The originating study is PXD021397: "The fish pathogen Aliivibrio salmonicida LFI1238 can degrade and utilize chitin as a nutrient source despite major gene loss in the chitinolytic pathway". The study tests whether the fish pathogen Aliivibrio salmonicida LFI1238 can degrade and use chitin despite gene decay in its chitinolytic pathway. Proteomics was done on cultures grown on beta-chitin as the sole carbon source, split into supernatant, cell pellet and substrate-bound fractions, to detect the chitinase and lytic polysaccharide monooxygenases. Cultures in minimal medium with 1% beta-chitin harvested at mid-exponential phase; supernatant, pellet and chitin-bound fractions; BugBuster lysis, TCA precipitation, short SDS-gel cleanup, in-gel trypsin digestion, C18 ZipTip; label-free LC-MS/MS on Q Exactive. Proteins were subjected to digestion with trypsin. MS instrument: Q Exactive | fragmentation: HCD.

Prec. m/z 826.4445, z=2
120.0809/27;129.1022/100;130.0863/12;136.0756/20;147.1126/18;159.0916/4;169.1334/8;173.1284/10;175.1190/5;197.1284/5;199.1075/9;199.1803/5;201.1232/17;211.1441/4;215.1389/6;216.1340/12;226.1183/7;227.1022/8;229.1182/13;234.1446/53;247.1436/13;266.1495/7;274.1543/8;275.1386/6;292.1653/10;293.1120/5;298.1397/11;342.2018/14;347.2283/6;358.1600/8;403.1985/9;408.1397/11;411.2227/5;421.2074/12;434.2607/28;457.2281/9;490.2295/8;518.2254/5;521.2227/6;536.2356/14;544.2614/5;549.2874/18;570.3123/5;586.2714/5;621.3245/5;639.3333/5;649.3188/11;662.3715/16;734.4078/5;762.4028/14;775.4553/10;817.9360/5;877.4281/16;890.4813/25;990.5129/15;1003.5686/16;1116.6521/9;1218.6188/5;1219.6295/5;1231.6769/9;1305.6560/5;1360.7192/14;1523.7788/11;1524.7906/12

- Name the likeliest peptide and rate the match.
  KYEDLIDIIDSISK
Certainty: confident

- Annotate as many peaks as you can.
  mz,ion
147.11,y(1)
234.14,y(2)
347.23,y(3)
434.26,y(4)
549.29,y(5)
662.37,y(6)
775.46,y(7)
890.48,y(8)
1003.57,y(9)
1116.65,y(10)
1231.68,y(11)
1360.72,y(12)
1523.78,y(13)
292.17,b(2)
421.21,b(3)
536.24,b(4)
649.32,b(5)
762.40,b(6)
877.43,b(7)
990.51,b(8)
1218.62,b(10)
1305.66,b(11)
129.10,y(1)-H2O
130.09,y(1)-NH3
216.13,y(2)-H2O
274.15,b(2)-H2O
275.14,b(2)-NH3
403.20,b(3)-H2O
518.23,b(4)-H2O
621.32,a(5)
734.41,a(6)
817.94,precursor-NH3++
173.13,internal SI-CO
201.12,internal SI
229.12,internal DL
293.11,internal YE
342.20,internal DLI
358.16,internal EDL
408.14,internal YED
457.23,internal DLID
521.22,internal YEDL
136.08,Y immonium
1219.63,b(10) isotope
1524.79,y(13) isotope

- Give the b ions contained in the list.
  b2, b3, b4, b5, b6, b7, b8, b10 and b11.

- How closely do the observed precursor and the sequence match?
  The error is +1.7 ppm, given a calculated m/z of 826.4431.

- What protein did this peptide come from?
  Membrane associated secretion system protein (tadG, B6ER02), residues 184 to 197.

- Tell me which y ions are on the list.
  y1, y2, y3, y4, y5, y6, y7, y8, y9, y10, y11, y12 and y13.